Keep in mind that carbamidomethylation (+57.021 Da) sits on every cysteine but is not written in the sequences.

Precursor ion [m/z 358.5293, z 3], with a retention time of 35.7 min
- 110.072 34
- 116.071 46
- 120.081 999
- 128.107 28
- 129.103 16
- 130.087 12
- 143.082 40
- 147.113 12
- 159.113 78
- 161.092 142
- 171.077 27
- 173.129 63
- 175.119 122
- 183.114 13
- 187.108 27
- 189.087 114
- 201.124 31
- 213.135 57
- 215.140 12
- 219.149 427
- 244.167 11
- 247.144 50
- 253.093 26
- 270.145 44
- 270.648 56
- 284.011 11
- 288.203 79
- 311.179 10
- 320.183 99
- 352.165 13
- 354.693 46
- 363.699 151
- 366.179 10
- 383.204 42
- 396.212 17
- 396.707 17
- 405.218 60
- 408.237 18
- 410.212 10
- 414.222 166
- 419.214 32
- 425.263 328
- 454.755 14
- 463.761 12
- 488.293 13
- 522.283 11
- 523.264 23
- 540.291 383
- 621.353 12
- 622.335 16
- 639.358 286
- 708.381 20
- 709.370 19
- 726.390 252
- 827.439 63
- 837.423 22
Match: FVTSVDHLR, 0.99
Modifications: none; Backbone bonds with an ion: 8 of 8; Protein match: Protocadherin-12 (PCDH12, Q9NPG4); Position in protein: 695-703; Protein's organism: Homo sapiens; Stretches of unproven order: none
Interpreted peaks: immonium H = 110.072, immonium F = 120.081, int. SV-CO = 159.113, int. TS-CO = 161.092, int. TS-H2O = 171.077, int. VT-CO = 173.129, y1 = 175.119, int. VT-H2O = 183.114, int. SV = 187.108, int. TS = 189.087, int. VT = 201.124, y3++ = 213.135, a2 = 219.149, b2 = 247.144, int. DH = 253.093, y4++ = 270.648, y2 = 288.203, y5-H2O++ = 311.179, y5++ = 320.183, int. VDH = 352.165, y6-H2O++ = 354.693, y6++ = 363.699, int. DHL = 366.179, y7-H2O++ = 405.218, y3-NH3 = 408.237, y7++ = 414.222, y3 = 425.263, y8-H2O++ = 454.755, y8++ = 463.761, y4-H2O = 522.283, y4-NH3 = 523.264, y4 = 540.291, y5-H2O = 621.353, y5-NH3 = 622.335, y5 = 639.358, y6-H2O = 708.381, y6-NH3 = 709.370, y6 = 726.390, y7 = 827.439

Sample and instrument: Species: Homo sapiens. Fragmentation was carried out by HCD.